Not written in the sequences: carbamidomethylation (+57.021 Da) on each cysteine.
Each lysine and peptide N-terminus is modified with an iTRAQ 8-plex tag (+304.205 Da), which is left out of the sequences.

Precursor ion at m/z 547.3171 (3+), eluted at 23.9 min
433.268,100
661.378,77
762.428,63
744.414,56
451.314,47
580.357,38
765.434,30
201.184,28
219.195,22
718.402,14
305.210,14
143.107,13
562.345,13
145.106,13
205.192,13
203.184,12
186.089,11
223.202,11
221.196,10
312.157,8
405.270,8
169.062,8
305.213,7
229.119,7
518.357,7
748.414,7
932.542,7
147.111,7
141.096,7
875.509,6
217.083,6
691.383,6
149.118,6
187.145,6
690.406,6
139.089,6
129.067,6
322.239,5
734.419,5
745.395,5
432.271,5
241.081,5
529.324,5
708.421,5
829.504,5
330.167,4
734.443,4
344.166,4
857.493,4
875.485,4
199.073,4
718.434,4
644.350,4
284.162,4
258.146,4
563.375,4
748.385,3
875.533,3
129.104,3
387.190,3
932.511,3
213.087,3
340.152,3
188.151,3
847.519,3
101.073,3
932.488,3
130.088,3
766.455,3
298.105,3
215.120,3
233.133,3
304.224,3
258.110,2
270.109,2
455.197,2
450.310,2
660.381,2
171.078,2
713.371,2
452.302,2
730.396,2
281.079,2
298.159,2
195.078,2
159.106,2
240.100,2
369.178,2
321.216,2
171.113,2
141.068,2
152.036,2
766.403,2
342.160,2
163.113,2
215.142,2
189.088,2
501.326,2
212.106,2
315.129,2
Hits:
1. QLDTLGQEK 0.99
Modified residues: only the fixed ones
Error: -6.5 ppm
Intensity explained: 58%
Cleavages seen: 7 of 8
Neutral mass: 1638.929 Da
Order not fixed by the main ion series: L2-D3
Peak labels:
  171.11 internal LG
  229.12 internal LD
  305.21 whole tag
  315.13 internal GQE
  330.17 internal LDT
  405.27 a1
  433.27 b1
  451.31 y1
  518.36 a2
  529.32 b2-17
  562.35 y2-18
  580.36 y2
  644.35 b3-17
  661.38 b3
  690.41 y3-18
  691.38 y3-17
  708.42 y3
  744.41 b4-18
  745.40 b4-17
  748.41 y4-17
  762.43 b4
  765.43 y4
  847.52 a5
  857.49 b5-18
  875.51 b5
  932.54 b6

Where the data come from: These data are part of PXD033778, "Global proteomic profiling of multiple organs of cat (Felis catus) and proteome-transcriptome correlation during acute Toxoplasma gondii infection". The sample under study is from Felis catus. The sample: time: 7 days post-infection. enzyme=trypsin. Mass spectrometer used: TripleTOF 5600.